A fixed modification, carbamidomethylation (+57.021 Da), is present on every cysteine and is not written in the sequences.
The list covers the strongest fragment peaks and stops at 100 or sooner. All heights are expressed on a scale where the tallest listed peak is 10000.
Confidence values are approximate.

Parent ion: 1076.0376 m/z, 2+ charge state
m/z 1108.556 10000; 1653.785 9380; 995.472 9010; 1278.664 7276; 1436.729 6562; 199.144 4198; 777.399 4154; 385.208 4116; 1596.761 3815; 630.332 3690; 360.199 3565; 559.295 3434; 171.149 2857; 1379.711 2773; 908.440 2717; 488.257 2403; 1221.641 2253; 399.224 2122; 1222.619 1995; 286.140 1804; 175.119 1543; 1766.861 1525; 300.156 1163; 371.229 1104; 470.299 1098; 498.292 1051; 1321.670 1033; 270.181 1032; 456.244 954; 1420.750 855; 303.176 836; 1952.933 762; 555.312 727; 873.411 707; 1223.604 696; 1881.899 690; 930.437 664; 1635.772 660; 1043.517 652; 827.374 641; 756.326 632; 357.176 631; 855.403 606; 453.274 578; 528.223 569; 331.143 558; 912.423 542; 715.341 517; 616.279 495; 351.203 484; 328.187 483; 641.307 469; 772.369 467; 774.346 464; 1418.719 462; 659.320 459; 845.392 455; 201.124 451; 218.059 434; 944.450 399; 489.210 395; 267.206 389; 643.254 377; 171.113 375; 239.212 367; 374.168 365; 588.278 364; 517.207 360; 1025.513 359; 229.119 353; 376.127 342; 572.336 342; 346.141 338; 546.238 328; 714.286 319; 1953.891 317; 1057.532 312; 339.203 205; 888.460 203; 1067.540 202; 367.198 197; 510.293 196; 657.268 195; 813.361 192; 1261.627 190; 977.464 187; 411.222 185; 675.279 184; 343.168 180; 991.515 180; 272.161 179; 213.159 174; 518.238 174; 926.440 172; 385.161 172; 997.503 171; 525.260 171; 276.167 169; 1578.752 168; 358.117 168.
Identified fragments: 175.12: y1 +R, 303.18: y3 +GA, 360.20: y4 +G, 488.26: y5 +Q, 559.30: y6 +A, 630.33: y7 +A, 777.40: y8 +F, 908.44: y9 +M, 995.47: y10 +S, 1108.56: y11 +L, 1221.64: y12 +I, 1278.66: y13 +G, 1379.71: y14 +T, 1436.73: y15 +G, 1596.76: y16 +C, 1653.79: y17 +G, 1766.86: y18 +L, 1881.90: y19 +D, 1952.93: y20 +A, 199.14: b2 +VV, 270.18: b3 +A, 385.21: b4 +D, 498.29: b5 +L, 555.31: b6 +G, 715.34: b7 +C, 772.37: b8 +G, 873.41: b9 +T, 930.44: b10 +G, 1043.52: b11 +I, 977.46: y10-H2O, 1261.63: y13-NH3, 1418.72: y15-H2O, 1578.75: y16-H2O, 1635.77: y17-H2O, 367.20: b4-H2O, 855.40: b9-H2O, 912.42: b10-H2O, 1025.51: b11-H2O, 171.15: a2, 470.30: a5, 171.11: internal-VA, 201.12: internal-LS, 218.06: internal-GC, 229.12: internal-DL, 272.16: internal-TGI, 286.14: internal-VAD, 300.16: internal-ADL, 331.14: internal-LGC, 357.18: internal-ADLG, 371.23: internal-GILS, 376.13: internal-GCGT, 399.22: internal-VADL
Putative peptide: VVADLGCGTGILSMFAAQGGAR, 99%
Modifications: only the fixed ones; Calculated mass: 2150.0612 Da; Precursor mass error: -0.3 ppm; Intensity explained: 85%; Cleavages seen: 19 of 21; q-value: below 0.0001; Source protein: Protein arginine N-methyltransferase domain-containing protein (MXAN_4412, Q1D440); Residues: 160-181; Taxon: Myxococcus xanthus; Precursor neutral mass: 2150.061 Da; Order not fixed by the main ion series: G20-A21

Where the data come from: Sample species: Myxococcus xanthus DK 1622. Sample details: strain: DK1622 derivative. enzyme=trypsin. Analysis was carried out on Q Exactive.